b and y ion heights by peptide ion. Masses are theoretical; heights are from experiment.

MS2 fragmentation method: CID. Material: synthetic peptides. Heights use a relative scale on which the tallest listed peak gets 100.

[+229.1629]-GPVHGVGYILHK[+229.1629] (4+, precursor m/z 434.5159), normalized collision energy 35
257.171, 29 <y2++>;
287.192, 2 <b1>;
310.690, 24 <b4++>;
313.713, 5 <y3++>;
339.200, 19 <b5++>;
370.255, 4 <y4++>;
376.276, 28 <y1>;
388.734, 7 <b6++>;
417.245, 12 <b7++>;
418.250, 37 <y9+++>;
451.787, 2 <y5++>;
453.929, 4 <b11+++>;
480.297, 17 <y6++>;
483.313, 51 <b3>;
498.777, 26 <b8++>;
513.335, 40 <y2>;
529.832, 15 <y7++>;
555.319, 45 <b9++>;
558.342, 100 <y8++>;
611.861, 11 <b10++>;
620.372, 1 <b4>;
626.419, 9 <y3>;
626.872, 5 <y9++>;
739.503, 1 <y4>

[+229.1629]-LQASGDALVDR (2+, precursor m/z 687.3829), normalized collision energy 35
290.146, 1 <y2>;
343.254, 15 <b1>;
344.685, 2 <y6++>;
389.214, 1 <y3>;
471.313, 13 <b2>;
502.298, 1 <y4>;
542.350, 9 <b3>;
573.336, 100 <y5>;
629.382, 6 <b4>;
745.384, 4 <y7>;
801.430, 92 <b6>;
832.416, 10 <y8>;
872.468, 11 <b7>;
903.453, 14 <y9>;
985.552, 11 <b8>;
1031.512, 16 <y10>;
1084.620, 8 <b9>;
1199.647, 35 <b10>

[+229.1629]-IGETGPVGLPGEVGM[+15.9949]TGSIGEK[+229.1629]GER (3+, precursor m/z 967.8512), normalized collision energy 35
359.724, 10 <y4++>;
529.318, 10 <b3>;
687.387, 10 <b5>;
783.411, 20 <y13++>;
883.509, 20 <b7>;
904.505, 10 <y6>;
924.970, 40 <y16++>;
940.530, 100 <b8>;
1010.023, 10 <y18++>;
1053.614, 60 <b9>;
1104.621, 10 <y8>;
1108.083, 10 <y20++>;
1136.594, 10 <y21++>;
1187.118, 40 <y22++>;
1280.150, 20 <y24++>;
1336.731, 20 <b12>;
1364.217, 20 <b24++>

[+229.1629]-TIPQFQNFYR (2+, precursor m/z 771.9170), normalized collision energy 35
331.218, 21 <b1>;
444.302, 29 <b2>;
485.251, 1 <y3>;
550.270, 2 <y8++>;
599.294, 4 <y4>;
669.413, 8 <b4>;
727.352, 3 <y5>;
816.482, 4 <b5>;
874.421, 5 <y6>;
944.540, 5 <b6>;
1002.479, 3 <y7>;
1058.583, 5 <b7>;
1099.532, 100 <y8>;
1205.652, 4 <b8>;
1212.616, 12 <y9>;
1368.715, 5 <b9>

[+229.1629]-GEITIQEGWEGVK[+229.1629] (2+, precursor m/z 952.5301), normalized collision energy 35
287.192, 4 <b1>;
376.276, 61 <y1>;
416.234, 54 <b2>;
475.344, 11 <y2>;
529.318, 42 <b3>;
532.366, 83 <y3>;
630.366, 65 <b4>;
661.408, 32 <y4>;
743.450, 60 <b5>;
744.917, 19 <y11++>;
847.488, 22 <y5>;
871.509, 57 <b6>;
904.509, 100 <y6>;
1000.551, 73 <b7>;
1033.552, 40 <y7>;
1057.573, 27 <b8>;
1161.610, 62 <y8>;
1243.652, 21 <b9>;
1274.694, 32 <y9>;
1372.695, 60 <b10>;
1375.742, 49 <y10>;
1429.716, 15 <b11>;
1488.826, 20 <y11>;
1528.785, 38 <b12>;
1617.869, 4 <y12>

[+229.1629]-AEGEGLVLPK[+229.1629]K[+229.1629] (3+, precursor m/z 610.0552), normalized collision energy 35
301.207, 6 <b1>;
367.270, 1 <y2++>;
376.276, 15 <y1>;
415.797, 100 <y3++>;
430.250, 13 <b2>;
472.339, 58 <y4++>;
487.271, 4 <b3>;
521.873, 17 <y5++>;
578.415, 5 <y6++>;
616.314, 12 <b4>;
671.447, 3 <y8++>;
673.335, 28 <b5>;
699.958, 17 <y9++>;
726.945, 13 <b10++>;
733.534, 3 <y2>;
764.479, 11 <y10++>;
786.419, 42 <b6>;
830.586, 62 <y3>;
885.488, 44 <b7>;
943.670, 14 <y4>;
998.572, 25 <b8>;
1042.739, 3 <y5>

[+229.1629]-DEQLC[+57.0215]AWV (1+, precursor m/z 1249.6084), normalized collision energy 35
474.240, 12 <b2>;
602.298, 26 <b3>;
715.382, 30 <b4>;
875.413, 59 <b5>;
905.419, 1 <y7>;
946.450, 100 <b6>;
1132.529, 81 <b7>

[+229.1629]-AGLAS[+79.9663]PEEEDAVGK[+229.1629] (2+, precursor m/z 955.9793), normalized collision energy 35
301.207, 27 <b1>;
358.229, 8 <b2>;
376.276, 20 <y1>;
433.297, 16 <y2>;
471.313, 17 <b3>;
488.761, 2 <y7++>;
532.366, 6 <y3>;
542.350, 16 <b4>;
603.403, 47 <y4>;
685.308, 4 <y10++>;
709.348, 3 <b5>;
718.430, 9 <y5>;
720.826, 2 <y11++>;
777.369, 5 <y12++>;
805.879, 2 <y13++>;
806.401, 4 <b6>;
847.472, 18 <y6>;
935.444, 17 <b7>;
976.515, 10 <y7>;
1064.486, 5 <b8>;
1105.557, 3 <y8>;
1193.529, 5 <b9>;
1202.610, 100 <y9>;
1308.556, 20 <b10>;
1369.609, 5 <y10>;
1379.593, 3 <b11>;
1440.646, 5 <y11>;
1478.661, 7 <b12>;
1535.683, 4 <b13>;
1553.730, 2 <y12>;
1610.751, 2 <y13>

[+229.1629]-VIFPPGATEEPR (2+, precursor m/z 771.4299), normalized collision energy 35
272.172, 27 <y2>;
329.239, 37 <b1>;
401.214, 7 <y3>;
442.323, 53 <b2>;
477.238, 3 <y9++>;
530.257, 1 <y4>;
589.391, 76 <b3>;
631.305, 2 <y5>;
686.444, 4 <b4>;
702.342, 1 <y6>;
759.363, 6 <y7>;
840.518, 2 <b6>;
856.416, 12 <y8>;
911.555, 5 <b7>;
953.469, 100 <y9>;
1012.603, 2 <b8>;
1100.537, 49 <y10>;
1141.646, 12 <b9>;
1213.621, 45 <y11>;
1270.688, 40 <b10>;
1367.741, 1 <b11>

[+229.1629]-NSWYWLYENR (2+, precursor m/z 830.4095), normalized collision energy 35
289.162, 45 <y2>;
344.213, 29 <b1>;
418.204, 7 <y3>;
431.245, 32 <b2>;
581.268, 32 <y4>;
617.324, 47 <b3>;
694.352, 34 <y5>;
780.388, 93 <b4>;
880.431, 62 <y6>;
966.467, 93 <b5>;
1043.495, 74 <y7>;
1079.551, 100 <b6>;
1229.574, 41 <y8>;
1242.615, 43 <b7>;
1316.606, 48 <y9>;
1371.657, 75 <b8>;
1485.700, 26 <b9>

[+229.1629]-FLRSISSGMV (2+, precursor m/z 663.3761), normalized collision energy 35
377.239, 10 <b1>;
423.774, 7 <b5++>;
467.290, 7 <b6++>;
490.323, 7 <b2>;
510.806, 10 <b7++>;
539.316, 72 <b8++>;
604.837, 100 <b9++>;
646.424, 7 <b3>;
836.429, 7 <y8>;
846.540, 7 <b5>;
933.572, 7 <b6>;
949.514, 17 <y9>;
1020.604, 3 <b7>;
1077.625, 21 <b8>;
1208.666, 7 <b9>

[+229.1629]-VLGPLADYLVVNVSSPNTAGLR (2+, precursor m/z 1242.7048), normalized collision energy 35
416.262, 1 <y4>;
442.323, 21 <b2>;
499.344, 19 <b3>;
517.309, 3 <y5>;
596.397, 3 <b4>;
631.352, 2 <y6>;
709.481, 18 <b5>;
728.405, 28 <y7>;
780.518, 20 <b6>;
815.437, 21 <y8>;
895.545, 82 <b7>;
902.469, 43 <y9>;
1001.537, 12 <y10>;
1022.047, 2 <y20++>;
1058.608, 23 <b8>;
1078.589, 2 <y21++>;
1115.580, 49 <y11>;
1171.692, 43 <b9>;
1214.649, 55 <y12>;
1270.761, 38 <b10>;
1313.717, 36 <y13>;
1369.829, 34 <b11>;
1426.801, 25 <y14>;
1483.872, 17 <b12>;
1582.941, 22 <b13>;
1589.865, 100 <y15>;
1669.973, 12 <b14>;
1704.891, 34 <y16>;
1757.005, 9 <b15>;
1775.929, 21 <y17>;
1889.013, 1 <y18>;
1968.100, 3 <b17>;
1986.065, 21 <y19>

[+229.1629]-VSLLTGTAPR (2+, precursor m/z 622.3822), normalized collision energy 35
272.172, 9 <y2>;
301.666, 23 <y6++>;
329.239, 33 <b1>;
343.209, 4 <y3>;
416.271, 21 <b2>;
444.257, 3 <y4>;
501.278, 21 <y5>;
529.355, 28 <b3>;
602.326, 23 <y6>;
642.439, 37 <b4>;
715.410, 30 <y7>;
743.486, 18 <b5>;
800.508, 10 <b6>;
828.494, 20 <y8>;
901.556, 26 <b7>;
915.526, 100 <y9>;
972.593, 30 <b8>;
1069.646, 6 <b9>

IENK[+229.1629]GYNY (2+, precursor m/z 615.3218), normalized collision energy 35
182.081, 2 <y1>;
243.134, 8 <b2>;
296.124, 38 <y2>;
357.177, 5 <b3>;
386.232, 2 <b5++>;
437.237, 3 <y5++>;
459.187, 28 <y3>;
467.763, 9 <b6++>;
494.258, 39 <y6++>;
516.209, 91 <y4>;
524.785, 87 <b7++>;
558.780, 10 <y7++>;
714.435, 40 <b4>;
771.456, 16 <b5>;
873.467, 10 <y5>;
934.520, 100 <b6>;
987.510, 25 <y6>;
1048.562, 2 <b7>